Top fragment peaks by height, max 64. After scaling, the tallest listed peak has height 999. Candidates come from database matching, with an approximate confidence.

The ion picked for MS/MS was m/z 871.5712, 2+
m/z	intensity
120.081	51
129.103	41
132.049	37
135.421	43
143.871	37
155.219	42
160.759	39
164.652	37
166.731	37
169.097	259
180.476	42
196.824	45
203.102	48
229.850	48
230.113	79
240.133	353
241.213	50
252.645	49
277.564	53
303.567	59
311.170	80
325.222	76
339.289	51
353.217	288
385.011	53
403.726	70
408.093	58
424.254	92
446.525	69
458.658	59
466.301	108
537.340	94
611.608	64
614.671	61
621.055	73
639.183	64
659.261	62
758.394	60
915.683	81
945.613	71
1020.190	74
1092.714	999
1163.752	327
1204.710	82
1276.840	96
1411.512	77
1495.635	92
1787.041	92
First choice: LLPAAIAPAVLTPLILR
Est. probability: 45%
Ion assignments: y10 = 1092.714 | int. PAA = 240.133 | y11 = 1163.752 | int. LPAA = 353.217 | b5 = 466.301 | y12 = 1276.840 | int. PAAIA = 424.254

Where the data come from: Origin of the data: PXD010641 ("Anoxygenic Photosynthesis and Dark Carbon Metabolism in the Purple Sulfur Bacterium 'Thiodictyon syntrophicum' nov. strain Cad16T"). The origin of the sample is Candidatus Thiodictyon syntrophicum str. Cad16. Purple sulfur bacterium str. Cad16T cultures were incubated in dialysis bags in the Lake Cadagno chemocline for three months. Samples were taken during day (light) and night (dark) to compare the proteome by label-free quantitative proteomics. Proteins were subjected to digestion with trypsin. Mass spectrometer: Q Exactive. Fragmentation method: HCD.